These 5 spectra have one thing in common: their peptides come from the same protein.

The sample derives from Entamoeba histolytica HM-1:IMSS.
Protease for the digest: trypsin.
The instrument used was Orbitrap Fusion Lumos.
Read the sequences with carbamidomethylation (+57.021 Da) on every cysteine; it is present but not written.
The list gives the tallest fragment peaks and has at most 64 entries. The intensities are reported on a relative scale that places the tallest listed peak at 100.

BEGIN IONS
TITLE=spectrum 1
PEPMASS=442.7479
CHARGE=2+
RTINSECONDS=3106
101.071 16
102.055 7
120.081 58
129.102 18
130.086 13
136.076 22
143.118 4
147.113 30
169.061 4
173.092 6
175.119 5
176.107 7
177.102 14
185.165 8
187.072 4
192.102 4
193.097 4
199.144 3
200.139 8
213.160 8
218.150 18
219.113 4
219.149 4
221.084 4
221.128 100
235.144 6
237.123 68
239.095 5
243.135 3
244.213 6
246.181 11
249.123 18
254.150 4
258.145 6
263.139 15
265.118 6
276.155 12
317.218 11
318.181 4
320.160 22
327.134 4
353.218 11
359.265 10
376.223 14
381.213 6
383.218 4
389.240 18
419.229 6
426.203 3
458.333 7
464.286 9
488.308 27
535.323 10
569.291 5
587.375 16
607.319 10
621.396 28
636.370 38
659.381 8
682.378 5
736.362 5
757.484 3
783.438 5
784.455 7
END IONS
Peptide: TFTAFVAK
P(correct): 0.99
Close rivals: -
Assignments: 120.081 (imm F), 129.102 (y1-H2O), 130.086 (y1-NH3), 147.113 (y1), 200.139 (y2-H2O), 218.150 (y2), 221.128 (a2), 249.123 (b2), 317.218 (y3), 318.181 (AFV internal), 320.160 (FTA internal), 383.218 (y7-H2O^2), 419.229 (TAFV internal), 464.286 (y4), 535.323 (y5), 636.370 (y6), 783.438 (y7)
Another precursor seems to contribute: TYYVLVK (2+, m/z 443.26): 246.181 (y2), 265.118 (b2), 359.265 (y3), 458.333 (y4), 621.396 (y5), 784.455 (y6)

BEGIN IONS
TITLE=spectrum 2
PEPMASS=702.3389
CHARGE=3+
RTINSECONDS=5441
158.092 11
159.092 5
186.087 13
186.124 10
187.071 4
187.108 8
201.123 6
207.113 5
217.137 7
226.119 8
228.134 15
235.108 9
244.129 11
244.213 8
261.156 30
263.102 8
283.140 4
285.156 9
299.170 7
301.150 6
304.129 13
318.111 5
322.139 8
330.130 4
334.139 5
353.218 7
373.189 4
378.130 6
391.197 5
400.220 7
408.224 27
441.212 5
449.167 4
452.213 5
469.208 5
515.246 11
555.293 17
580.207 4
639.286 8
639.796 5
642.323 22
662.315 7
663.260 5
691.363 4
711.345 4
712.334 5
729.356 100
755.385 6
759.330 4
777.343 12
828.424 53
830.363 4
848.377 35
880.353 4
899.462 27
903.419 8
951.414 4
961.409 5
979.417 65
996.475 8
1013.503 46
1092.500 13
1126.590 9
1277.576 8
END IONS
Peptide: GKDVDFDAMINAVSSFFNK
P(correct): 0.99
Close rivals: -
Assignments: 158.092 (NA-CO internal), 186.087 (NA internal), 186.124 (b2), 187.071 (DA internal), 187.108 (VS internal), 207.113 (SF-CO internal), 228.134 (IN internal), 235.108 (SF internal), 244.129 (y2-NH3), 261.156 (y2), 263.102 (DF internal), 283.140 (b3-H2O), 285.156 (NAV internal), 299.170 (INA internal), 301.150 (b3), 304.129 (SSF-H2O internal), 318.111 (DAM internal), 322.139 (SSF internal), 330.130 (DVD internal), 334.139 (FDA internal), 378.130 (DFD internal), 391.197 (y3-NH3), 400.220 (b4), 408.224 (y3), 449.167 (DFDA internal), 469.208 (SSFF internal), 515.246 (b5), 555.293 (y4), 642.323 (y5), 662.315 (b6), 711.345 (y6-H2O), 712.334 (y6-NH3), 729.356 (y6), 759.330 (b7-H2O), 777.343 (b7), 828.424 (y7), 830.363 (b8-H2O), 848.377 (b8), 899.462 (y8), 961.409 (b9-H2O), 979.417 (b9), 996.475 (y9-NH3), 1013.503 (y9), 1092.500 (b10), 1126.590 (y10), 1277.576 (b12)

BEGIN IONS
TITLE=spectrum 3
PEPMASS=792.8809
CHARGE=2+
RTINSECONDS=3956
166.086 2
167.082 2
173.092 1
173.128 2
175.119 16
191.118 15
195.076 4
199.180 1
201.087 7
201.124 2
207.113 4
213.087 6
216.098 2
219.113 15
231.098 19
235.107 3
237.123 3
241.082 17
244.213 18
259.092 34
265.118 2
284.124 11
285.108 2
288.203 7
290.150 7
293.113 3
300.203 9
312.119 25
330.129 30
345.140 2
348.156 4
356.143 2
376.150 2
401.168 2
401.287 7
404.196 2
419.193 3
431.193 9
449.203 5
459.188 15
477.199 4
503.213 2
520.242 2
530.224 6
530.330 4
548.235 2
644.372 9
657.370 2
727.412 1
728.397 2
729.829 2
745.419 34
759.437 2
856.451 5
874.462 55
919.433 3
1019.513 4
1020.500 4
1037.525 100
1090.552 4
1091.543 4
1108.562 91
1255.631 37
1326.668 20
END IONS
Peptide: EEAFAYETNEILR
P(correct): 0.99
Close rivals: -
Assignments: 173.092 (EA-CO internal), 175.119 (y1), 191.118 (AF-CO internal), 201.087 (EA internal), 207.113 (AY-CO internal), 216.098 (TN internal), 219.113 (AF internal), 231.098 (a2), 235.107 (AY internal), 241.082 (b2-H2O), 259.092 (b2), 265.118 (YE-CO internal), 288.203 (y2), 290.150 (AFA internal), 293.113 (YE internal), 312.119 (b3-H2O), 330.129 (b3), 345.140 (ETN internal), 348.156 (EAF internal), 401.287 (y3), 419.193 (EAFA internal), 449.203 (a4), 459.188 (b4-H2O), 477.199 (b4), 520.242 (a5), 530.224 (b5-H2O), 530.330 (y4), 548.235 (b5), 644.372 (y5), 727.412 (y6-H2O), 728.397 (y6-NH3), 745.419 (y6), 856.451 (y7-H2O), 874.462 (y7), 1019.513 (y8-H2O), 1020.500 (y8-NH3), 1037.525 (y8), 1090.552 (y9-H2O), 1091.543 (y9-NH3), 1108.562 (y9), 1255.631 (y10), 1326.668 (y11)

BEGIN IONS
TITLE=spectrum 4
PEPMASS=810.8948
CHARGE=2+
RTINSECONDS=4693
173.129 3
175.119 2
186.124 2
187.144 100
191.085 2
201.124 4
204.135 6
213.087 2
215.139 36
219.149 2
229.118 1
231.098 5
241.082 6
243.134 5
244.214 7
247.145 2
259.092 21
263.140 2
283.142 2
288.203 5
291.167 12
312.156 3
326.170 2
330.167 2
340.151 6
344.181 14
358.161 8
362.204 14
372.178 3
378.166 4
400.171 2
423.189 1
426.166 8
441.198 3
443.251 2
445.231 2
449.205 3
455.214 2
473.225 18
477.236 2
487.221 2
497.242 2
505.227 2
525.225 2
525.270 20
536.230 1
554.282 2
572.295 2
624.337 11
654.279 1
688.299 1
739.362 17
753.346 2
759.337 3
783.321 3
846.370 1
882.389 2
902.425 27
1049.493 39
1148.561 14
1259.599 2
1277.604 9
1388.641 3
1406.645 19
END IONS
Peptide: TIEEVFYDVYASGK
P(correct): 0.99
Close rivals: -
Assignments: 186.124 (y2-H2O), 187.144 (a2), 201.124 (EV-CO internal), 204.135 (y2), 215.139 (b2), 219.149 (VF-CO internal), 229.118 (EV internal), 231.098 (EE-CO internal), 241.082 (EE-H2O internal), 243.134 (IE internal), 247.145 (VF internal), 259.092 (EE internal), 263.140 (VY internal), 291.167 (y3), 326.170 (b3-H2O), 340.151 (EEV-H2O internal), 344.181 (b3), 358.161 (EEV internal), 362.204 (y4), 372.178 (IEE internal), 378.166 (YDV internal), 426.166 (FYD internal), 445.231 (a4), 449.205 (DVYA internal), 455.214 (b4-H2O), 473.225 (b4), 505.227 (EEVF internal), 525.270 (y5), 554.282 (b5-H2O), 572.295 (b5), 624.337 (y6), 739.362 (y7), 902.425 (y8), 1049.493 (y9), 1148.561 (y10), 1277.604 (y11), 1388.641 (y12-H2O), 1406.645 (y12)

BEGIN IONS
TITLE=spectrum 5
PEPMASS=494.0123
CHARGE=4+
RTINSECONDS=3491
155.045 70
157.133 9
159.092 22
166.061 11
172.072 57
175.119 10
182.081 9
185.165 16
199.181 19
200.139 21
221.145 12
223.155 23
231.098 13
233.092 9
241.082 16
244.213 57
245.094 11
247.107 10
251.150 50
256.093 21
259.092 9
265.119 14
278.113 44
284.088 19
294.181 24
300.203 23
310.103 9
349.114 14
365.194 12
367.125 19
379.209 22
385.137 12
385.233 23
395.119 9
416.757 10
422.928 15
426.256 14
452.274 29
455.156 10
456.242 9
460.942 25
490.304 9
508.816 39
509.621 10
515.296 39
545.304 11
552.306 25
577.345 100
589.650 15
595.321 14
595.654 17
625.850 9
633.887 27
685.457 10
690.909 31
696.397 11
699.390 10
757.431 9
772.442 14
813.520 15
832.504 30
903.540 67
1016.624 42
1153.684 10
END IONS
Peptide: GNEEYNIHLASVRPVFK
P(correct): 0.99
Close rivals: -
Assignments: 155.045 (b2-NH3), 172.072 (b2), 223.155 (IH-CO internal), 231.098 (EE-CO internal), 241.082 (EE-H2O internal), 251.150 (IH internal), 259.092 (EE internal), 278.113 (YN internal), 284.088 (b3-NH3), 294.181 (y2), 365.194 (NIH internal), 385.233 (y10^3), 416.757 (y7^2), 422.928 (y11^3), 452.274 (y8^2), 460.942 (y12^3), 490.304 (y4), 508.816 (y9^2), 515.296 (y13^3), 577.345 (y10^2), 633.887 (y11^2), 690.909 (y12^2), 772.442 (y13^2), 832.504 (y7), 903.540 (y8), 1016.624 (y9), 1153.684 (y10)

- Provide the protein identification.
  TNase-like domain-containing protein (EHI_005150, C4M0A8).

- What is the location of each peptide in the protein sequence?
  TFTAFVAK (29-36), EEAFAYETNEILR (73-85), GNEEYNIHLASVRPVFK (365-381), TIEEVFYDVYASGK (424-437), GKDVDFDAMINAVSSFFNK (764-782).

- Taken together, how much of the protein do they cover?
  covered=71; length=861 residues; coverage=8%